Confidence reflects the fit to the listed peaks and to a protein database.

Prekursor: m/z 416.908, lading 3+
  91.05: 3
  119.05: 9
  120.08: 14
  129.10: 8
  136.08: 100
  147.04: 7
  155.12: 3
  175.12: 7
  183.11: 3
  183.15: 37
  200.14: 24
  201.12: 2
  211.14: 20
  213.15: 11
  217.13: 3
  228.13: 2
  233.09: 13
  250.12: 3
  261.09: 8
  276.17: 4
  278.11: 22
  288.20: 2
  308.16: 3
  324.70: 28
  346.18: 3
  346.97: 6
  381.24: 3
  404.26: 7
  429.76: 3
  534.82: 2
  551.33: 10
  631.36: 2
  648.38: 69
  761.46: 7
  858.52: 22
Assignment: YNIPLPFKTR
How sure: very strong
Explained intensity: 83%
Backbone bonds with an ion: 8 of 9
Residues whose order the peaks leave open: Y1-N2
Peaks accounted for:
  120.08 immonium F
  136.08 immonium Y
  175.12 y1
  183.15 int IP-CO
  200.14 int NI-CO
  211.14 int IP
  228.13 int NI
  250.12 a2
  261.09 b2-NH3
  276.17 y2
  278.11 b2
  324.70 y5^2
  381.24 y6^2
  404.26 y3
  429.76 y7^2
  551.33 y4
  631.36 y5-NH3
  648.38 y5
  761.46 y6
  858.52 y7

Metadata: Sample origin: Dreissena polymorpha. Digest: trypsin. MS used: Q Exactive HF.